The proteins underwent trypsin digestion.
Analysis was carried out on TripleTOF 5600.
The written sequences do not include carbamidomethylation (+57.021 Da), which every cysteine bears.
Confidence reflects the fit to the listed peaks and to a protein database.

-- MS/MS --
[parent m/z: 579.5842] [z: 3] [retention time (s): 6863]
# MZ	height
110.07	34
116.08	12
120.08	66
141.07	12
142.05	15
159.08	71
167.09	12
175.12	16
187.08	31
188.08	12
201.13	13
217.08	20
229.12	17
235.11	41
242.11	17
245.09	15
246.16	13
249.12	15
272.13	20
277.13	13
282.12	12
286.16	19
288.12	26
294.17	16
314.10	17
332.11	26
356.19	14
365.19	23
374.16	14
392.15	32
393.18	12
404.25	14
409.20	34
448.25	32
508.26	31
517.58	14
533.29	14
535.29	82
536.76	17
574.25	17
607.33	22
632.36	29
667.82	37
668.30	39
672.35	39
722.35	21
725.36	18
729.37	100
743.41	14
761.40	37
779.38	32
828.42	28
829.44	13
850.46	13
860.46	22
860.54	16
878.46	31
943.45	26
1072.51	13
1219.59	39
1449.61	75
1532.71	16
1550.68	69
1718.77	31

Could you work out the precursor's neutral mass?
1735.731 Da, the result of (m/z minus 1.00728) times 3.

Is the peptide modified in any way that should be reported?
No, nothing to report.

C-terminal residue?
R, arginine.

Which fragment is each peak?
mz,ion
175.12,y1 +R
246.16,y2 +A
448.25,y4 +TT
535.29,y5 +S
672.35,y6 +H
729.37,y7 +G
365.19,y7++
828.42,y8 +V
943.45,y9 +D
1072.51,y10 +E
536.76,y10++
1219.59,y11 +F
1449.61,y13 +DD
1550.68,y14 +T
288.12,b3 +DAT
159.08,a2
217.08,int(TD)
282.12,int(GHS)
332.11,int(TDD)
392.15,int(DFE)
110.07,imm. H

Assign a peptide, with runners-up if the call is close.
DATDDFEDVGHSTTAR - near certain

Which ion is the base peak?
The ion y7 gives the peak at m/z 729.37; it corresponds to the last 7 residues (GHSTTAR), charge 1+.

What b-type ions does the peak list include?
b3.

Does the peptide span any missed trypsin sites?
No site was missed.